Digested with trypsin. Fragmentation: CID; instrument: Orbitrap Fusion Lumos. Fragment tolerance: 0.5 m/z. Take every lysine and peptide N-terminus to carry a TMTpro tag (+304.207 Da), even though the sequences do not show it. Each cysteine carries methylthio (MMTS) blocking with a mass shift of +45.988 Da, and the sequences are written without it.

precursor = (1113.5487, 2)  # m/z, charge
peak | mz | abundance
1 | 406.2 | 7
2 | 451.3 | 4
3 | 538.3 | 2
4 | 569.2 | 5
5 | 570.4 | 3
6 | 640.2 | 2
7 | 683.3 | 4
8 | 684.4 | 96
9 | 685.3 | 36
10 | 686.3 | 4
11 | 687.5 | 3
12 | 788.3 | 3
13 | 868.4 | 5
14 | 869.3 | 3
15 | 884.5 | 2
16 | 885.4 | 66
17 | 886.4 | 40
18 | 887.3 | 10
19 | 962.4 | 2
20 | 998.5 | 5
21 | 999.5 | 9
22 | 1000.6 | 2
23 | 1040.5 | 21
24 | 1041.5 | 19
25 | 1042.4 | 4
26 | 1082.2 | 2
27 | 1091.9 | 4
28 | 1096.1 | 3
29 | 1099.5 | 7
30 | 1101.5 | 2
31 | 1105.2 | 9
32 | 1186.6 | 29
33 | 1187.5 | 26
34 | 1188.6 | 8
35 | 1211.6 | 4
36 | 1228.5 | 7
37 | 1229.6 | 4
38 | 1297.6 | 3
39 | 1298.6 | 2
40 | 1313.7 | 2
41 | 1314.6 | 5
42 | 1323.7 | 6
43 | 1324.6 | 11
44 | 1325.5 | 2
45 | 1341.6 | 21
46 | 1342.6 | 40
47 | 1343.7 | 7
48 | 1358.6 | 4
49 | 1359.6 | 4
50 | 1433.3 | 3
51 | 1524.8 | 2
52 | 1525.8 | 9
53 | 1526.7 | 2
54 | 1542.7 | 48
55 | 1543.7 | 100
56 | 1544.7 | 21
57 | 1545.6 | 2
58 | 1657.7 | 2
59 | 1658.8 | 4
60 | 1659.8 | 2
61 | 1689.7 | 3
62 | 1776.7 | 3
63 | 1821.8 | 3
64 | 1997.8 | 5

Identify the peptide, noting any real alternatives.
  TYDPSGDSTLPTCSK (confidence 99%)

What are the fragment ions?
* 451.3 = y(1) +K
* 538.3 = y(2) +S
* 788.3 = y(4) +TC
* 885.4 = y(5) +P
* 998.5 = y(6) +L
* 1186.6 = y(8) +ST
* 1358.6 = y(10) +GD
* 1542.7 = y(12) +PS
* 1657.7 = y(13) +D
* 406.2 = b(1) +T
* 569.2 = b(2) +Y
* 684.4 = b(3) +D
* 1040.5 = b(7)
* 1228.5 = b(9) +ST
* 1341.6 = b(10) +L
* 1524.8 = y(12)-18
* 1525.8 = y(12)-17
* 1323.7 = b(10)-18
* 1324.6 = b(10)-17
* 1313.7 = a(10)
* 685.3 = b(3) 13C
* 886.4 = y(5) 13C
* 1187.5 = y(8) 13C
* 1229.6 = b(9) 13C
* 1325.5 = b(10)-17 13C
* 1359.6 = y(10) 13C
* 1526.7 = y(12)-17 13C